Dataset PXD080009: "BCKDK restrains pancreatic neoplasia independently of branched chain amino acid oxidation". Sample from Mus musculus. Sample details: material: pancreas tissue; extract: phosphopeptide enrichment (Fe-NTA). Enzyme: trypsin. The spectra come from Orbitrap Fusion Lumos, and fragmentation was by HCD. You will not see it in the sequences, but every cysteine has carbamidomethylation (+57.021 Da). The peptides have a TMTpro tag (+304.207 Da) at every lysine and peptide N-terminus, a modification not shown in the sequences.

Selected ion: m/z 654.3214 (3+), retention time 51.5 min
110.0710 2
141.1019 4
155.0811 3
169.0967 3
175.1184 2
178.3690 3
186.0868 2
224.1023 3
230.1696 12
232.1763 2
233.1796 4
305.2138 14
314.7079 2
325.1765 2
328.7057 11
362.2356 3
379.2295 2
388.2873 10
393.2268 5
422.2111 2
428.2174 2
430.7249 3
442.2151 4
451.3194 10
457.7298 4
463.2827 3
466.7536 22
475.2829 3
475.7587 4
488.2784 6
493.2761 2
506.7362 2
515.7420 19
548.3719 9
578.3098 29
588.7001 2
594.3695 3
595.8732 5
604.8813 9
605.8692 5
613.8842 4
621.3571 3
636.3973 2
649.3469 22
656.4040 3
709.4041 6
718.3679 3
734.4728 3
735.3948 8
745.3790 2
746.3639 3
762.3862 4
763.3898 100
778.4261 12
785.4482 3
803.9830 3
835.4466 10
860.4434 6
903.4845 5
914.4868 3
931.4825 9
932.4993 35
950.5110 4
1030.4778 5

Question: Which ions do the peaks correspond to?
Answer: 709.40 = y3 | 1030.48 = y6 | 515.74 = y6++ | 362.24 = b1 | 463.28 = b2 | 578.31 = b3 | 649.35 = b4 | 763.39 = b5 | 860.44 = b6 | 931.48 = b7 | 778.43 = y4-H3PO4 | 835.45 = y5-H3PO4 | 932.50 = y6-H3PO4 | 466.75 = y6-H3PO4++ | 506.74 = y6-H2O++ | 745.38 = b5-H2O | 746.36 = b5-NH3 | 735.39 = a5 | 903.48 = a7 | 141.10 = int(PA-CO) | 155.08 = int(PG) | 169.10 = int(PA) | 186.09 = int(AN) | 305.21 = whole tag

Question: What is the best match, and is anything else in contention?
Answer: {"GTDANPAPGS[+79.9663]KEE": "99%"}

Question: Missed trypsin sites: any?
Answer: Cleavage did not occur after K11; the total is 1.

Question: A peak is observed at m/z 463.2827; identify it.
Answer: Identity of m/z 463.2827: b2 - the first 2 residues (GT), charge 1+.